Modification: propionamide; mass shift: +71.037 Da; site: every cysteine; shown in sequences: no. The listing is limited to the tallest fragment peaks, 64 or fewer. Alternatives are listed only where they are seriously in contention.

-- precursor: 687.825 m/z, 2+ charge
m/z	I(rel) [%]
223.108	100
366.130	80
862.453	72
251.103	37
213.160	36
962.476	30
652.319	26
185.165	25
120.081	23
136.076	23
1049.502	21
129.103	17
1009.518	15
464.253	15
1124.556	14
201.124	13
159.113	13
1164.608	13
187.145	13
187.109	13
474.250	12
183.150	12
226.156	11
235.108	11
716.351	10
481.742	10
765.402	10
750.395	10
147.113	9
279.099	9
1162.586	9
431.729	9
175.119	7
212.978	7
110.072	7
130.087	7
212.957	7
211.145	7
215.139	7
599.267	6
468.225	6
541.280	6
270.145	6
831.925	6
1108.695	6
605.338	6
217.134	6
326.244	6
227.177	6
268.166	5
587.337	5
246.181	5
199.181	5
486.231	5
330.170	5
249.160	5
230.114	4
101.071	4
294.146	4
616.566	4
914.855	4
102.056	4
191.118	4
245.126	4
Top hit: SYDFPIGMSMVK
ID confidence: confident
Other contenders: nothing close
Mods: none
Molecular formula: C62H95N13O18S2
Monoisotopic mass: 1373.6359 Da
Matched intensity: 55%
Cleavages seen: 8 of 11
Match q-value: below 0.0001
Protein's organism: Bos taurus
Measured neutral mass: 1373.635 Da
Fragment annotation: 120.081 -> imm. F, 129.103 -> y1-H2O, 130.087 -> y1-NH3, 136.076 -> imm. Y, 147.113 -> y1, 183.150 -> PI-CO internal, 211.145 -> PI internal, 223.108 -> a2, 246.181 -> y2, 251.103 -> b2, 268.166 -> PIG internal, 279.099 -> YD internal, 366.130 -> b3, 431.729 -> y8²⁺, 464.253 -> y4, 652.319 -> y6, 765.402 -> y7, 862.453 -> y8, 1009.518 -> y9, 1124.556 -> y10

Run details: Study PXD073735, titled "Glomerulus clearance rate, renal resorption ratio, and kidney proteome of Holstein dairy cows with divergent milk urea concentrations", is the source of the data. organism=Bos taurus. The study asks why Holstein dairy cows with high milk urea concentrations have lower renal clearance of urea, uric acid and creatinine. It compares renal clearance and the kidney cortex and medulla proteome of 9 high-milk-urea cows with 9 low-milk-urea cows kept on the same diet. Recorded for this sample: strain: German Holstein; material: kidney cortex and medulla; medium: total mixed ration, 15% crude protein. The protein sample was treated with trypsin for digestion. Recorded on Q Exactive HF.